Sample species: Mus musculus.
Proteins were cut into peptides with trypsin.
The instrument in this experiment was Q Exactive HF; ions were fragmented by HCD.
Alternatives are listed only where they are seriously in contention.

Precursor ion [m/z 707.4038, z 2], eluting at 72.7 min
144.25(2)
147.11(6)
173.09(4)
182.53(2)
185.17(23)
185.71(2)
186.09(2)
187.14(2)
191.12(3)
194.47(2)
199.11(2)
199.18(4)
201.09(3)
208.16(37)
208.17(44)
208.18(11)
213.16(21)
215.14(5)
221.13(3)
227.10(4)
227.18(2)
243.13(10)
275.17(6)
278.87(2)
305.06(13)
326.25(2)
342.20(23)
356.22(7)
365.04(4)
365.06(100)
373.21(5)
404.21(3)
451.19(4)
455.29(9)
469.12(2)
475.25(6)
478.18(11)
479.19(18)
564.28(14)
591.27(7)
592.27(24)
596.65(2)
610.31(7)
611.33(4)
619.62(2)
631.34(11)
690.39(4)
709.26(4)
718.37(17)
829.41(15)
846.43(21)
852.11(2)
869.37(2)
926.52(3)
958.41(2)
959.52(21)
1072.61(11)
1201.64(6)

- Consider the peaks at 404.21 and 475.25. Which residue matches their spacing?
  A difference of 71.04 is observed; it matches alanine (A), residue mass 71.04.

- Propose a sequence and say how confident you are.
  VLELIQSGVAEGAK
Est. probability: 99%

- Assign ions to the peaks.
  147.11 y1
185.17 a2
213.16 b2
275.17 y3
342.20 b3
356.22 internal LEL
404.21 y4
455.29 b4
475.25 y5
631.34 y7
718.37 y8
829.41 y9-NH3
846.43 y9
959.52 y10
1072.61 y11
1201.64 y12

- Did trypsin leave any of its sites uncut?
  No.

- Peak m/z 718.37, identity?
  The peak at m/z 718.37 comes from y8, that is, the last 8 residues (SGVAEGAK), charge 1+.

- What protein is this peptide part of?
  Retinal dehydrogenase 2 (Aldh1a2, Q62148), residues 371 to 384.

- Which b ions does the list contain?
  b2, b3 and b4.